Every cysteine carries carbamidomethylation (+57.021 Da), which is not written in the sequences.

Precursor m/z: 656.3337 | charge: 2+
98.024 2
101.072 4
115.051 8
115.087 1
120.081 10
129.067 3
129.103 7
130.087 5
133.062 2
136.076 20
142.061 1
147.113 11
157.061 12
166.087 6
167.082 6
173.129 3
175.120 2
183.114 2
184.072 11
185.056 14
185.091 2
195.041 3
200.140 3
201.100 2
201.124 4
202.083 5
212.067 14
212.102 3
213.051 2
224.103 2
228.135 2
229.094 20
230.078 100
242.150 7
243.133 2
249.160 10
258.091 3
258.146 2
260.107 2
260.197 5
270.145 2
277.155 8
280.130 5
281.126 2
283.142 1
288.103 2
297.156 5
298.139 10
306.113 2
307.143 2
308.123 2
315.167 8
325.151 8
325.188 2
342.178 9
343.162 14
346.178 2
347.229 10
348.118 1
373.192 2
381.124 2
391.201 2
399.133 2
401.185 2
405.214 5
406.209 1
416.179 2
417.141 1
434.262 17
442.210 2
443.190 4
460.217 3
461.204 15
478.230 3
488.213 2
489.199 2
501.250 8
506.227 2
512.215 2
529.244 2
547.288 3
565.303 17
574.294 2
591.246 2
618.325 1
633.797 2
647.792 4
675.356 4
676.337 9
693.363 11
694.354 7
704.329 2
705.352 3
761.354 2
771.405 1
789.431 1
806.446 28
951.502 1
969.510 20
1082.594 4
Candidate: NN(+0.98)LYLQMSSLK, probability 70%; N(+0.98)NLYLQMSSLK, probability 30%
The fragments leave the site open.
Ion assignments for the first candidate: 101.072 imm(Q); 129.103 y1-H2O+; 130.087 y1-NH3+; 136.076 imm(Y); 147.113 y1+; 173.129 internal-SL-CO; 183.114 internal-SL-H2O; 201.124 internal-SL; 202.083 a2+; 212.067 b2-H2O+; 213.051 b2-NH3+; 230.078 b2+; 242.150 internal-LQ; 249.160 internal-LY-CO; 260.107 internal-QM; 260.197 y2+; 277.155 internal-LY; 288.103 internal-MSS-H2O; 306.113 internal-MSS; 315.167 a3+; 325.151 b3-H2O+; 343.162 b3+; 347.229 y3+; 373.192 internal-LQM; 405.214 internal-YLQ; 434.262 y4+; 478.230 a4+; 488.213 b4-H2O+; 489.199 b4-NH3+; 506.227 b4+; 547.288 y5-H2O+; 565.303 y5+; 675.356 y6-H2O+; 676.337 y6-NH3+; 693.363 y6+; 806.446 y7+; 951.502 y8-H2O+; 969.510 y8+; 1082.594 y9+

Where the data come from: Proteolysis: trypsin. Mass spectrometer: Q Exactive HF. Fragmentation method: HCD.